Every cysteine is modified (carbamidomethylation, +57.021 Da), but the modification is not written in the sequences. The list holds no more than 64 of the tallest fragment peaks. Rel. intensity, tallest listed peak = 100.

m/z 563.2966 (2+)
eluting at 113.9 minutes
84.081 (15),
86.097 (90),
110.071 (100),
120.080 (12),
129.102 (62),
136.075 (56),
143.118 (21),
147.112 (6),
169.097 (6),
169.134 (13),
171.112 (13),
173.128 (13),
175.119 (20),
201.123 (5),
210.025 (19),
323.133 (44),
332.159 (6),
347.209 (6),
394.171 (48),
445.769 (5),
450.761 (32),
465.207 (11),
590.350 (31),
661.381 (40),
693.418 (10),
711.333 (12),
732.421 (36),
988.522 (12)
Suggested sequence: [Gln->pyro-Glu]-QNPAAAATSLAK, 0.99
Modifications: cyclisation to pyroglutamate on the N-terminus
Elemental formula: C48H80N14O17
Explained intensity: 57%
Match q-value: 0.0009
Protein: DUF4197 domain-containing protein (PP_1518, Q88MQ2)
Position in protein: 211-222
Organism: Pseudomonas putida
Neutral mass: 1124.579 Da
Order not shown by the fragments: Q1-N2, A7-A11
Ion assignments:
imm(K-NH3) 84.08
imm(L/I) 86.10
y1-H2O 129.10
y1 147.11
int(PA) 169.10
y2-NH3 201.12
b3 323.13
b4 394.17
y10(2+) 450.76
b5 465.21
y6 590.35
y7 661.38
y8 732.42

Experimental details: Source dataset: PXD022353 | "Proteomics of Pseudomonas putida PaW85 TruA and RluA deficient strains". The sample was taken from Pseudomonas putida KT2440. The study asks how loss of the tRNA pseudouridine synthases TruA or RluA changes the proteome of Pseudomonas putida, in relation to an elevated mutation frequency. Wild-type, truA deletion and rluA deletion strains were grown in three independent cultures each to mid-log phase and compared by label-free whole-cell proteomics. Sample conditions: strain: PaW85 (KT2440 isogenic); material: whole cells; genotype: rluA deletion; medium: M9 glucose + casamino acids; time: mid-log phase. The protease here was trypsin. MS/MS acquired on LTQ Orbitrap XL.